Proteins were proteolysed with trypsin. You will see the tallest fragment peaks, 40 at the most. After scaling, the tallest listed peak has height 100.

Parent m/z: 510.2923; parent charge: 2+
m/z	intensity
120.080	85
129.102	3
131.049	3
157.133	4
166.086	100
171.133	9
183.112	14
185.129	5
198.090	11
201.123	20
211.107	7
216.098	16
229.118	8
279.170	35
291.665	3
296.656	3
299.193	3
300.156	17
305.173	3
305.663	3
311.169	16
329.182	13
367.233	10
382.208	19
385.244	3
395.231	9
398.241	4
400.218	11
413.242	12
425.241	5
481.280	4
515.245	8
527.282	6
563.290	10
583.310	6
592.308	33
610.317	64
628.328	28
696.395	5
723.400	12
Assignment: EVALNTIIF
Estimated probability: 0.99
Not ruled out: none
Mods: none
Elemental formula: C48H78N10O14
Calculated monoisotopic mass: 1018.5699 Da
Error: +0.1 ppm
Intensity explained: 76%
Cleavages seen: 7 of 8
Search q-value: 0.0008
Measured neutral mass: 1018.570 Da
Peptide ends: one end was not made by the enzyme
Interpreted peaks:
166.09 y1
279.17 y2
229.12 b2
300.16 b3
413.24 b4
527.28 b5
628.33 b6
211.11 b2-H2O
395.23 b4-H2O
610.32 b6-H2O
723.40 b7-H2O
201.12 a2
385.24 a4
157.13 AL-CO internal
185.13 AL internal
216.10 NT internal
311.17 LNT-H2O internal
329.18 LNT internal
398.24 VALN internal
400.22 ALNT internal
120.08 Imm-F